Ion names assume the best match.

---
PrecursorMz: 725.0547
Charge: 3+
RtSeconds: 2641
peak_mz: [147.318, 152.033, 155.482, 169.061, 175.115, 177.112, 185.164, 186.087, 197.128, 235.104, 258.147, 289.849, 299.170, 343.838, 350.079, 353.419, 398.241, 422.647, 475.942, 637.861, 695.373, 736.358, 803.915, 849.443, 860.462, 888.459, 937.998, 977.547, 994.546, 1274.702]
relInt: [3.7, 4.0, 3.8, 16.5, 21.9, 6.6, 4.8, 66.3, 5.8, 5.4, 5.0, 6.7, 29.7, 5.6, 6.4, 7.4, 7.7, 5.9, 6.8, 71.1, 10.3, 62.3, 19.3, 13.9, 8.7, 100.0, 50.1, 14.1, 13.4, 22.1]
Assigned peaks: 736.36 = y6; 849.44 = y7; 977.55 = y8; 1274.70 = y11; 637.86 = y11 2+; 695.37 = y12 2+; 888.46 = y16 2+; 938.00 = y17 2+; 994.55 = y18 2+; 186.09 = b2; 299.17 = b3; 398.24 = b4; 169.06 = b2-NH3; 197.13 = internal PV; 258.15 = internal GLS
Best candidate: GQLVGLSEDPSIKIPVSYDR (90%)
Modified residues: none
Precursor mass error: -0.2 ppm
Matched intensity: 81%
Bond coverage: 8 of 19
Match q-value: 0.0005
Residues the ladder does not order: G1-Q2, G5-E8, P10-I12, P15-R20

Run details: Taxon: Arabidopsis thaliana. GSrhino tag affinity purification on IgG magnetic beads from total protein extracts (some with DSP cross-linking or digitonin, or TAP), on-bead or in-solution Trypsin/Lys-C digestion, label-free LC-MS/MS on LTQ Orbitrap Velos or Q Exactive. Digest: trypsin.